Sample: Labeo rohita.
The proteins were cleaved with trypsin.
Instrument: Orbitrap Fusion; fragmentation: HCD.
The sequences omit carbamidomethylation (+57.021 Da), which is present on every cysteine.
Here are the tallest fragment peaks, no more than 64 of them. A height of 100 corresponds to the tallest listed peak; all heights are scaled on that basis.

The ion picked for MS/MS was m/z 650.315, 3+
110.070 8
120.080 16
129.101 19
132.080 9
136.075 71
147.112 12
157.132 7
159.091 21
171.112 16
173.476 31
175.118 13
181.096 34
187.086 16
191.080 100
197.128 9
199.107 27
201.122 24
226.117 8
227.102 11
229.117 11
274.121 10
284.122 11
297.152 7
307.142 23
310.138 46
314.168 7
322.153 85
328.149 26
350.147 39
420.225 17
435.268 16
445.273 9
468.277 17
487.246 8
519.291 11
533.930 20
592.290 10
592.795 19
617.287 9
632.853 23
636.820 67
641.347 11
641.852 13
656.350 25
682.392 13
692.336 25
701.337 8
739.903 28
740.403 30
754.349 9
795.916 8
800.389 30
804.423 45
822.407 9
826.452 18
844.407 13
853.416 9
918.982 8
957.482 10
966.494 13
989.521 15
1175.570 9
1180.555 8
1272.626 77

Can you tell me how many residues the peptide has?
Residue count: 16.

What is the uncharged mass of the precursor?
Neutral mass: 1947.923 Da; formula: (m/z − 1.00728) × 3.

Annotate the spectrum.
ion	m/z
y1	147.112
y2	307.142
y3	420.225
y4	519.291
y5	656.350
y7	826.452
y8	989.521
y10	1175.570
y11	1272.626
y11++	636.820
y12++	701.337
y14++	800.389
y14+++	533.930
b2	350.147
y1-H2O	129.101
y12-H2O++	692.336
a2	322.153
internal AV	171.112
internal PT-H2O	181.096
internal PT	199.107
internal EP	227.102
internal LC	274.121
internal EPG	284.122
internal PTE-H2O	310.138
internal PTE	328.149
internal PGEYAV	617.287
imm(H)	110.070
imm(Y)	136.075
imm(W)	159.091

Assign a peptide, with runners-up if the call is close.
YWPTEPGEYAVHVLCK
Confidence: 99%